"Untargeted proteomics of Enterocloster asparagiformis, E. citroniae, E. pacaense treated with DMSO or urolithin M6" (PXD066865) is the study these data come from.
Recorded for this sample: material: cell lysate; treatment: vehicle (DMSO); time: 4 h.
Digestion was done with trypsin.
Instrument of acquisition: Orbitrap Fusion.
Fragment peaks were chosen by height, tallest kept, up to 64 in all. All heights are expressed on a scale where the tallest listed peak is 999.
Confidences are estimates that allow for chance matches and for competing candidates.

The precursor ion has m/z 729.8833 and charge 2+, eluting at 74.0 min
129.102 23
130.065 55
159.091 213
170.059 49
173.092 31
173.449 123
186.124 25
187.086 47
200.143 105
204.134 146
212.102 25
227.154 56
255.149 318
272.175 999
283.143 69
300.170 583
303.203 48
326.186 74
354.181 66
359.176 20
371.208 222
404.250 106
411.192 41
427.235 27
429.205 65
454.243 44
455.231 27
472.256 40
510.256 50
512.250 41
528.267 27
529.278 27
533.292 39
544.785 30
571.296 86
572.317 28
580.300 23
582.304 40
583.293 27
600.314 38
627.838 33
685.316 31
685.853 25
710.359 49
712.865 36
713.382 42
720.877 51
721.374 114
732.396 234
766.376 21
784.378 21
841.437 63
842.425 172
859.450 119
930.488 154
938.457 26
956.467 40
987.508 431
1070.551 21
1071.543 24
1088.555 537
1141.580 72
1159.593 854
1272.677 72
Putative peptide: WLATGAQPTETVGK
ID confidence: more likely than not
Could also be: WIATGAQPTETVGK - less likely
Measured neutral mass: 1457.752 Da
Annotation (top candidate):
y_2	204.13
y_3	303.20
y_4	404.25
y_5	533.29
y_8	859.45
y_9	930.49
y_10	987.51
y_11	1088.56
y_11^2	544.79
y_12	1159.59
y_12^2	580.30
y_13	1272.68
b_2	300.17
b_3	371.21
b_4	472.26
b_5	529.28
b_6	600.31
y_1-18	129.10
y_2-18	186.12
y_7-18	713.38
y_8-18	841.44
y_8-17	842.43
y_11-18	1070.55
y_12-18	1141.58
y_12-18^2	571.30
y_13-18^2	627.84
b_4-18	454.24
b_6-18	582.30
b_7-18	710.36
a_2	272.18
a_6	572.32
p-18^2	720.88
p-17^2	721.37
int(AT)	173.09
int(PTETV)	528.27
immonium W	159.09